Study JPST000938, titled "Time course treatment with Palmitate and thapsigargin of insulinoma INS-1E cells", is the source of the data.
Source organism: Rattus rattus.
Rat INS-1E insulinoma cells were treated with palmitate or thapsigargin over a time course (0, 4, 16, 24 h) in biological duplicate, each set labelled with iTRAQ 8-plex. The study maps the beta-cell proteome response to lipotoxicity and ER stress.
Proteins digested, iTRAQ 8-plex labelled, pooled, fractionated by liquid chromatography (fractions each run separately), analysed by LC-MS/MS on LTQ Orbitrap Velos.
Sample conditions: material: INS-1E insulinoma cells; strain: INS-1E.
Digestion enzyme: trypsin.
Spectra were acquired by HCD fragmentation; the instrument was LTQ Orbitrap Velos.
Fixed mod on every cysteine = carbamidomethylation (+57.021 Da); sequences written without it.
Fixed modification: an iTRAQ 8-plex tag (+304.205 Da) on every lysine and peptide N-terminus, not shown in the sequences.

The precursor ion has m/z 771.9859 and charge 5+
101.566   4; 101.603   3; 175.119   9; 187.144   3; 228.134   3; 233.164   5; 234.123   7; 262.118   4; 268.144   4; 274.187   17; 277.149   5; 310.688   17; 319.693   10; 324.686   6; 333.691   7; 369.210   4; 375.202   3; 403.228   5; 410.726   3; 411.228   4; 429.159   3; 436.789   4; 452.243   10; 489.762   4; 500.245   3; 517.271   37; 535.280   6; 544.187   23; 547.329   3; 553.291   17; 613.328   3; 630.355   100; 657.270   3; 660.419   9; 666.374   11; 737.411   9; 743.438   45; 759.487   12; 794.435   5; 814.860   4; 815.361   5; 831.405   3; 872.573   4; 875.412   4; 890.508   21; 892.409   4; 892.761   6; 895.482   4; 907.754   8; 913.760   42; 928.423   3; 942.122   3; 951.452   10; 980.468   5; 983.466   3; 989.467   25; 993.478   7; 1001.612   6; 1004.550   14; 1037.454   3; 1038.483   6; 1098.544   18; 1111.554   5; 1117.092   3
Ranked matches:
#1 M[+15.9949]TIAGTTDSPTDVTHHPIPSEDDINFILNEVR: high
Modifications: oxidation on M1
Molecular formula: C159[13C]7H263N44[15N]O58S
Monoisotopic mass: 3854.8940 Da
Mass error: -0.2 ppm
Intensity explained: 74%
Bonds covered: 19 of 31
Protein: Glycerol-3-phosphate dehydrogenase, mitochondrial (Gpd2, P35571)
Neutral mass: 3854.893 Da
Stretches of unproven order: T7-D8, S9-H16, P17-I18, P19-D22
Annotated peaks:
101.566   4 [n/a]; 101.603   3 [n/a]; 175.119   9 [y1]; 187.144   3 [n/a]; 228.134   3 [internal IN]; 233.164   5 [n/a]; 234.123   7 [internal NF-CO]; 262.118   4 [internal NF]; 268.144   4 [n/a]; 274.187   17 [y2]; 277.149   5 [n/a]; 310.688   17 [n/a]; 319.693   10 [n/a]; 324.686   6 [n/a]; 333.691   7 [n/a]; 369.210   4 [n/a]; 375.202   3 [internal INF]; 403.228   5 [y3]; 410.726   3 [n/a]; 411.228   4 [n/a]; 429.159   3 [internal PSED]; 436.789   4 [n/a]; 452.243   10 [b1]; 489.762   4 [n/a]; 500.245   3 [y4-NH3]; 517.271   37 [y4]; 535.280   6 [b2-H2O]; 544.187   23 [internal PSEDD]; 547.329   3 [n/a]; 553.291   17 [b2]; 613.328   3 [y5-NH3]; 630.355   100 [y5]; 657.270   3 [internal PSEDDI]; 660.419   9 [n/a]; 666.374   11 [b3]; 737.411   9 [b4]; 743.438   45 [y6]; 759.487   12 [n/a]; 794.435   5 [b5]; 814.860   4 [n/a]; 815.361   5 [n/a]; 831.405   3 [n/a]; 872.573   4 [n/a]; 875.412   4 [b22^3]; 890.508   21 [y7]; 892.409   4 [n/a]; 892.761   6 [n/a]; 895.482   4 [b6]; 907.754   8 [n/a]; 913.760   42 [b23^3]; 928.423   3 [n/a]; 942.122   3 [n/a]; 951.452   10 [b24^3]; 980.468   5 [n/a]; 983.466   3 [n/a]; 989.467   25 [b25^3]; 993.478   7 [b16^2]; 1001.612   6 [n/a]; 1004.550   14 [y8]; 1037.454   3 [n/a]; 1038.483   6 [b26^3]; 1098.544   18 [b18^2]; 1111.554   5 [b8]; 1117.092   3 [n/a]